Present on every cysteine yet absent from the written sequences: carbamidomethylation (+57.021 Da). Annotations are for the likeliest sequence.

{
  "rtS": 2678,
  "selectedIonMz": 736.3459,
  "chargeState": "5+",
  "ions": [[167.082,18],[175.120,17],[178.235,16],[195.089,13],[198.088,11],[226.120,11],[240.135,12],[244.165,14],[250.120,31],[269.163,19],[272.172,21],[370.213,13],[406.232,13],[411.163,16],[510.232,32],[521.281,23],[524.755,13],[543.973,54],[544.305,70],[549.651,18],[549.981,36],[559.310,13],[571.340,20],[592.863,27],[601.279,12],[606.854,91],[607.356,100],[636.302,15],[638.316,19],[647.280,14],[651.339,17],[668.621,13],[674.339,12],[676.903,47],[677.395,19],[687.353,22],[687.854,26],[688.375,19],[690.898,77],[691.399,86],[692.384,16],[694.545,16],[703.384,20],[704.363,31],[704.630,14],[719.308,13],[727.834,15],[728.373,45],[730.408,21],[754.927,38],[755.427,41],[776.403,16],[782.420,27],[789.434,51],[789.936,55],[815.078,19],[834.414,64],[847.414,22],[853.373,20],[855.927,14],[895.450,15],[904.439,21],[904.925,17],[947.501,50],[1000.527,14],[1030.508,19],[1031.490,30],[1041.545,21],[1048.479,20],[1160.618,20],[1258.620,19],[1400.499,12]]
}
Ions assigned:
269.16	y2
370.21	b4
521.28	y10^2
571.34	b11^2
606.85	b12^2
607.36	b12^2 isotope
690.90	b14^2
691.40	b14^2 isotope
703.38	y6
754.93	b15^2
755.43	b15^2 isotope
789.43	b16-98^2
789.94	b16-98^2 isotope
1041.55	y10
Ranking:
1) AQGIRPRPPPAAPAQS(ph)PPQS(ph)PAHS(ph)PPGSPVHTHI (prob. 0.80)
Measured neutral mass: 3676.693 Da

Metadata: The specimen is from Mus musculus. Sample details: strain: C57; material: sensorimotor cortex homogenate; treatment: monomeric alpha-synuclein (control); time: 3 months post-injection; extract: phosphopeptide enrichment (PolyMAC). Enzyme used for proteolysis: trypsin. Recorded with HCD fragmentation (instrument: Orbitrap Fusion Lumos).